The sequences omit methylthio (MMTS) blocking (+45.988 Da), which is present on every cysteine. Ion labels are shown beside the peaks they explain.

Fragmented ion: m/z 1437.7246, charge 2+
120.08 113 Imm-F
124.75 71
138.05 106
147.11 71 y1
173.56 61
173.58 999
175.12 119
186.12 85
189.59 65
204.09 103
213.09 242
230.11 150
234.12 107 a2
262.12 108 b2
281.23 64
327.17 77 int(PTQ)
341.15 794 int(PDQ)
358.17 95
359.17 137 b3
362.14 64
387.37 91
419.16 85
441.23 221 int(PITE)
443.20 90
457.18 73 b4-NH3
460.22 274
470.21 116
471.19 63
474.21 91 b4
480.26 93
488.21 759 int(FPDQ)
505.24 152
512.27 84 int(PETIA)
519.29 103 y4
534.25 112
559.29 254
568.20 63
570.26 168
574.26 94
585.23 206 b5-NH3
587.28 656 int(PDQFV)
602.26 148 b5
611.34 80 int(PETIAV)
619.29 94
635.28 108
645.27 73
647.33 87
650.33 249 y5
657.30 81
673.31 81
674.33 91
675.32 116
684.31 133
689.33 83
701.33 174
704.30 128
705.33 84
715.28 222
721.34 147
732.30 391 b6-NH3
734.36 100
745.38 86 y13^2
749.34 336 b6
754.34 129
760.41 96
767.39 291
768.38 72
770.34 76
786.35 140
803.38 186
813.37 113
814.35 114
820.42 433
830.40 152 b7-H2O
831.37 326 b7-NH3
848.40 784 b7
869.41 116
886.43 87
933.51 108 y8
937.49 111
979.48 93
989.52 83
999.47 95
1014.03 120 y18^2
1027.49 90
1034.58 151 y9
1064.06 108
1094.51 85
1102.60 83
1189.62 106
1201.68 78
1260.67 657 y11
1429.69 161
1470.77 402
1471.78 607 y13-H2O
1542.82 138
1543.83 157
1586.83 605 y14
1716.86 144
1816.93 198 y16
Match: NFPDQFVPITEPTQPETIAVMSWVK (high)
Intensity explained: 48% | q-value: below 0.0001 | Protein: Carboxypeptidase D (Cpd, O89001) | Species: Mus musculus | Neutral mass: 2873.435 Da

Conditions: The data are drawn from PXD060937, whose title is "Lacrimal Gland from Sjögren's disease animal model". Species of origin: Mus musculus. Sample details: material: lacrimal gland; strain: NOR/LtJ (NOD-derived); health: Sjögren's disease model (dry eye); time: 38 weeks of age; extract: urea lysate, S-Trap tryptic digest. Protein cleavage by trypsin. The spectra come from Orbitrap Fusion ETD, and fragmentation was by HCD.